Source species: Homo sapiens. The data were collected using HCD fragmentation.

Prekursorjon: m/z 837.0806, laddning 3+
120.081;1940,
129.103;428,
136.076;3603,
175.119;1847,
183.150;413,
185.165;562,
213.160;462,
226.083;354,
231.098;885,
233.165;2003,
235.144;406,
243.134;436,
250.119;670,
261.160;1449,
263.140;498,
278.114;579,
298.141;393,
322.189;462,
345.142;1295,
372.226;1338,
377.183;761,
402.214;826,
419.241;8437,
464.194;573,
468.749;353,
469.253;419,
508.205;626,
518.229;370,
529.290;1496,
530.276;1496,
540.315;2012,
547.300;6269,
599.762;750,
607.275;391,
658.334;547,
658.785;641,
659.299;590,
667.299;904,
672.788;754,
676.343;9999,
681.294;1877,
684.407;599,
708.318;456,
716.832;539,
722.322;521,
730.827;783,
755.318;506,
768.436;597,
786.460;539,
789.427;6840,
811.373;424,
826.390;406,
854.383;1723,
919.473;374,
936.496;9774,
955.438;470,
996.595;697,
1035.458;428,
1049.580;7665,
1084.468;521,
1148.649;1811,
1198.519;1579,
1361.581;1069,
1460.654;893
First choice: YYHSFGVTENYVIFLEQPFR
ID confidence: 99%
Error: +3.4 ppm
Intensity explained: 88%
Bonds covered: 15 of 19
Organism: Homo sapiens
Precursor neutral mass: 2508.220 Da
Stretches of unproven order: Y1-H3, S4-G6
Ion assignments:
120.081;1940 Imm-F,
129.103;428 unknown,
136.076;3603 Imm-Y,
175.119;1847 y1,
183.150;413 unknown,
185.165;562 int. VI-CO,
213.160;462 int. VI,
226.083;354 unknown,
231.098;885 int. TE,
233.165;2003 int. IF-CO,
235.144;406 int. YV-CO,
243.134;436 int. LE,
250.119;670 int. NY-CO,
261.160;1449 int. IF,
263.140;498 int. YV,
278.114;579 int. NY,
298.141;393 unknown,
322.189;462 y2,
345.142;1295 int. TEN,
372.226;1338 unknown,
377.183;761 int. NYV,
402.214;826 y3-NH3,
419.241;8437 y3,
464.194;573 b3,
468.749;353 y7^2+,
469.253;419 y7^2+ isotope,
508.205;626 int. TENY,
518.229;370 unknown,
529.290;1496 y4-H2O,
530.276;1496 y4-NH3,
540.315;2012 unknown,
547.300;6269 y4,
599.762;750 b10^2+,
607.275;391 unknown,
658.334;547 y5-H2O,
658.785;641 unknown,
659.299;590 unknown,
667.299;904 unknown,
672.788;754 b11-NH3^2+,
676.343;9999 y5,
681.294;1877 b11^2+,
684.407;599 unknown,
708.318;456 unknown,
716.832;539 unknown,
722.322;521 b12-NH3^2+,
730.827;783 b12^2+,
755.318;506 b6,
768.436;597 unknown,
786.460;539 unknown,
789.427;6840 y6,
811.373;424 unknown,
826.390;406 a7,
854.383;1723 b7,
919.473;374 y7-NH3,
936.496;9774 y7,
955.438;470 b8,
996.595;697 unknown,
1035.458;428 unknown,
1049.580;7665 y8,
1084.468;521 b9,
1148.649;1811 y9,
1198.519;1579 b10,
1361.581;1069 b11,
1460.654;893 b12